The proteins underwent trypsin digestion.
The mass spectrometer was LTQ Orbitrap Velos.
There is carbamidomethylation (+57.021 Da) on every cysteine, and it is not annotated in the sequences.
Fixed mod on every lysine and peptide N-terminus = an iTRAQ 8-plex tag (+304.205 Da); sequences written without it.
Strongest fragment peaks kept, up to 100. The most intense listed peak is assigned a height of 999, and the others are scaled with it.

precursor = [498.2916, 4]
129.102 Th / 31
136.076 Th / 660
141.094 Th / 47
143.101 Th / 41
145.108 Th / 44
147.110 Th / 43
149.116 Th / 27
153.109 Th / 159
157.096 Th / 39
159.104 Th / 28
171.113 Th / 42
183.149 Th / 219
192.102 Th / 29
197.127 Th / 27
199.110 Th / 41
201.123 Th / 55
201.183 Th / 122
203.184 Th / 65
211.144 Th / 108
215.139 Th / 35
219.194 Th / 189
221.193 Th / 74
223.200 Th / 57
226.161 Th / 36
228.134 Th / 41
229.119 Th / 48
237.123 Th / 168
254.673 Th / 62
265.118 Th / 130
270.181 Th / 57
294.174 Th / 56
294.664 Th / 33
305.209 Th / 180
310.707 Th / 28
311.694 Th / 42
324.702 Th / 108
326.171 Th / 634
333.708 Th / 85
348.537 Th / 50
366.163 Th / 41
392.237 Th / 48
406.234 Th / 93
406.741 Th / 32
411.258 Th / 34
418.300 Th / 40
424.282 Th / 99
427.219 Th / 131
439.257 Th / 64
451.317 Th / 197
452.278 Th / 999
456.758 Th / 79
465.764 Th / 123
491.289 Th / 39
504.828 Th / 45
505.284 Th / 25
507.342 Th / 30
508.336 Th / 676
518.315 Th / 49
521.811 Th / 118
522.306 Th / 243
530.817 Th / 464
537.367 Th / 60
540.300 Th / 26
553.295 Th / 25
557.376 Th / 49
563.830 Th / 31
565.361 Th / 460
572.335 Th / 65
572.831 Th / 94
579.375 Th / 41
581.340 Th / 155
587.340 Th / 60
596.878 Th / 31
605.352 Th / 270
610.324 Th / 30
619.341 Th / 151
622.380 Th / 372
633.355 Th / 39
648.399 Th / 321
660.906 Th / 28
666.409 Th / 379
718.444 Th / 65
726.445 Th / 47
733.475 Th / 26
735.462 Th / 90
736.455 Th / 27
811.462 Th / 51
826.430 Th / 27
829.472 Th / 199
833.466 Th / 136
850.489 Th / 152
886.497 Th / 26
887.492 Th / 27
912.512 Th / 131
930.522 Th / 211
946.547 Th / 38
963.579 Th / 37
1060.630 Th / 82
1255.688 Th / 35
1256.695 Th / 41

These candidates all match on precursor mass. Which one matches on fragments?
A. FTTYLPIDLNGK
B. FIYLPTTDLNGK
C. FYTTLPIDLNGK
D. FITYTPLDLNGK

The answer is D, FITYTPLDLNGK.

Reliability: 99%
Annotated peaks: y1+ at 451.317, y1++ at 226.161, y2+ at 508.336, y2++ at 254.673, y3+ at 622.380, y3++ at 311.694, y4+ at 735.462, y5+ at 850.489, y6+ at 963.579, y7+ at 1060.630, y7++ at 530.817, y8++ at 581.340, b1+ at 452.278, b2+ at 565.361, b3+ at 666.409, b4+ at 829.472, b5+ at 930.522, b8+ at 1255.688, y3-NH3+ at 605.352, y4-NH3+ at 718.444, y5-NH3+ at 833.466, y6-NH3+ at 946.547, y7-H2O++ at 521.811, y7-NH3++ at 522.306, y8-H2O++ at 572.335, y8-NH3++ at 572.831, b3-H2O+ at 648.399, b4-H2O+ at 811.462, b5-H2O+ at 912.512, a1+ at 424.282, a2+ at 537.367, PL-CO internal at 183.149, IT-H2O internal at 197.127, LD-CO internal at 201.123, PL internal at 211.144, IT internal at 215.139, LN internal at 228.134, LD internal at 229.119, TY-CO internal at 237.123, TY internal at 265.118, PLD internal at 326.171, TYT internal at 366.163, TPLD internal at 427.219, PLDLN internal at 553.295, imm(Y) at 136.076, intact tag at 305.209, b8+ 13C at 1256.695